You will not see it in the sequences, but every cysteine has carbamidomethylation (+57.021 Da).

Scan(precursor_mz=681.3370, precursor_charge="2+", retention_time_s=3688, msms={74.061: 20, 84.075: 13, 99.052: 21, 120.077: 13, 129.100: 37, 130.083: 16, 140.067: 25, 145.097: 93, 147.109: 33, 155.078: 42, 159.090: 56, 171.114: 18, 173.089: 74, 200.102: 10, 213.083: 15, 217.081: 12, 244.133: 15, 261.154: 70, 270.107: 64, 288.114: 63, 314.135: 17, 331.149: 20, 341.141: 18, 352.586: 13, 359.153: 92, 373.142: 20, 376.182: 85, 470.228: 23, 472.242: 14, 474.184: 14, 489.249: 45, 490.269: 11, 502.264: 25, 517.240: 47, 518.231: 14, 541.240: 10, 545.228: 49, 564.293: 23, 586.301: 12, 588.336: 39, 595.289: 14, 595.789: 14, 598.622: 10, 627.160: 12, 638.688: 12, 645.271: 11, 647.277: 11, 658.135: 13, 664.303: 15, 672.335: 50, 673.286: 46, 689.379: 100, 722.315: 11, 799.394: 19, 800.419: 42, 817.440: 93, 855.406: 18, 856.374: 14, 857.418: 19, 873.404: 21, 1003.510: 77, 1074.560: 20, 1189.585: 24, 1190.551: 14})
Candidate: ATDAWQTVLDNK
Assignment confidence: 0.99
Mods: none; Explained intensity: 76%; Bonds covered: 10 of 11; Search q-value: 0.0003; Source protein: ABC transporter substrate-binding protein (dppA, I3R0P6); Protein positions: 537-548; Species: Haloferax mediterranei; Precursor neutral mass: 1360.659 Da
Assigned peaks: [(74.061, "imm(T)"), (129.100, "y1-H2O"), (130.083, "y1-NH3"), (145.097, "a2"), (147.109, "y1"), (155.078, "b2-H2O"), (159.090, "imm(W)"), (173.089, "b2"), (217.081, "int(TD)"), (244.133, "y2-NH3"), (261.154, "y2"), (270.107, "b3-H2O"), (288.114, "b3"), (341.141, "b4-H2O"), (359.153, "b4"), (376.182, "y3"), (472.242, "y4-NH3"), (502.264, "y8++"), (517.240, "a5"), (545.228, "b5"), (586.301, "y10-H2O++"), (588.336, "y5"), (595.289, "y10++"), (595.789, "y10++ isotope"), (672.335, "precursor-H2O++"), (673.286, "b6"), (689.379, "y6"), (800.419, "y7-NH3"), (817.440, "y7"), (855.406, "b8-H2O"), (856.374, "b8-NH3"), (873.404, "b8"), (1003.510, "y8"), (1074.560, "y9"), (1189.585, "y10")]

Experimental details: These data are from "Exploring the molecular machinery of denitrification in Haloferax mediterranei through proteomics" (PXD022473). The specimen is from Haloferax mediterranei ATCC 33500. The peptides come from proteins digested with trypsin. Fragment ions were generated by CID.